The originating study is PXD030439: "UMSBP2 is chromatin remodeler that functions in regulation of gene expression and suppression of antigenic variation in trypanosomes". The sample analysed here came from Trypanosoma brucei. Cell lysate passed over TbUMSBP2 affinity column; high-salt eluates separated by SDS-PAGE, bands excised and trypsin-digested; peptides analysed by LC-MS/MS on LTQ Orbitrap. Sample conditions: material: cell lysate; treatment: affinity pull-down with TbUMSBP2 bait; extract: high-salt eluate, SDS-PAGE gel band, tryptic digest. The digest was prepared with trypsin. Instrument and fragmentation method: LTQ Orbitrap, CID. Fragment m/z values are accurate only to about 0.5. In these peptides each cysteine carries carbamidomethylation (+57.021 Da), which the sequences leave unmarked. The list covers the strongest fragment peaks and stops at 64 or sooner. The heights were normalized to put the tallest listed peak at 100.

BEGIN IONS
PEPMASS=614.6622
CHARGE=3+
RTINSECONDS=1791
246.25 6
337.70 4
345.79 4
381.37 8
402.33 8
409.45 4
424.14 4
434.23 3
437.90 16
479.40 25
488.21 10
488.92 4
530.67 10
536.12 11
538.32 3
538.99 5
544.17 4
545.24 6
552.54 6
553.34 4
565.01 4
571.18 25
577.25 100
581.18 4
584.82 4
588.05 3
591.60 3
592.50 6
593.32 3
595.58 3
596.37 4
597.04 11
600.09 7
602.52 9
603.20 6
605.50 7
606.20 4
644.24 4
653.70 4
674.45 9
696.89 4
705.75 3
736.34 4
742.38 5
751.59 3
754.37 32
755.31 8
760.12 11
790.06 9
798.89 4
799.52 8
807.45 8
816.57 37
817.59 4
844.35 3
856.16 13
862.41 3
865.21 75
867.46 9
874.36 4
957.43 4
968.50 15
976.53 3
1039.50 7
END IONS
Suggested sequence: IPINVHEATIESYEVK (prob. 0.99)
Modified residues: none
Chemical formula: C83H132N20O27
Precursor mass error: +4.2 ppm
Cleavages seen: 10 of 15
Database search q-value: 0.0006
From protein: UBX domain-containing protein (Tb03.5L5.500, Q580U3)
Residues: 205-220
Organism: Trypanosoma brucei
Stretches of unproven order: N4-H6, E11-S12, Y13-E14, V15-K16
Peaks accounted for:
y2 246.25
y4 538.32
y6 754.37
y7 867.46
y8 968.50
y9 1039.50
y10(2+) 584.82
y13(2+) 760.12
y14(2+) 816.57
y15(2+) 865.21
y15(3+) 577.25
b6 674.45
b8(2+) 437.90
b9(2+) 488.21
b14(2+) 798.89
y6-18 736.34
y14-18(2+) 807.45
y15-18(2+) 856.16
b9-18(2+) 479.40
b14-18(2+) 790.06
b10-18(2+) or b10-17(2+) 536.12
y6 iso1 755.31